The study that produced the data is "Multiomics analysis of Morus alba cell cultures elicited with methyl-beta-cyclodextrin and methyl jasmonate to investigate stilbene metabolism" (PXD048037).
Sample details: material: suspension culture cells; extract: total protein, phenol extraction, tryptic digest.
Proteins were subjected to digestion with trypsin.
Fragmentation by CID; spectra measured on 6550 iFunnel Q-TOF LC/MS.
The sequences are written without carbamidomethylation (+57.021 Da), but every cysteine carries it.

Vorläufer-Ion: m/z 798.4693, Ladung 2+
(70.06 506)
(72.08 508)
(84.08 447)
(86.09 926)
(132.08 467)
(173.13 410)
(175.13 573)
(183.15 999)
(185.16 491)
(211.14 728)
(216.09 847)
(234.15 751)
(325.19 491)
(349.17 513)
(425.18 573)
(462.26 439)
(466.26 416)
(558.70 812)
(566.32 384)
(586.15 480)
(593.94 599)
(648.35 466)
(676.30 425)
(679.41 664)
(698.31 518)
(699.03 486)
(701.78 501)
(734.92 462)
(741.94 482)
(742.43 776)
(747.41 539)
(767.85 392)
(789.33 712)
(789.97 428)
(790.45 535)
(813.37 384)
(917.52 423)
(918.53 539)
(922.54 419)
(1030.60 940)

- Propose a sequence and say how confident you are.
  1. LPLNQIAVVSVIDSK (prob. 99%)

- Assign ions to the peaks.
  234.15 -> y2; 349.17 -> y3; 462.26 -> y4; 648.35 -> y6; 747.41 -> y7; 917.52 -> y9; 1030.60 -> y10; 741.94 -> y14++; 211.14 -> b2; 566.32 -> b5; 679.41 -> b6; 183.15 -> a2; 789.97 -> prec-NH3++; 325.19 -> internal PLN; 70.06 -> P immonium; 72.08 -> V immonium; 84.08 -> K-NH3 immonium; 86.09 -> L/I immonium

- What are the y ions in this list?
  y2, y3, y4, y6, y7, y9, y10 and y14.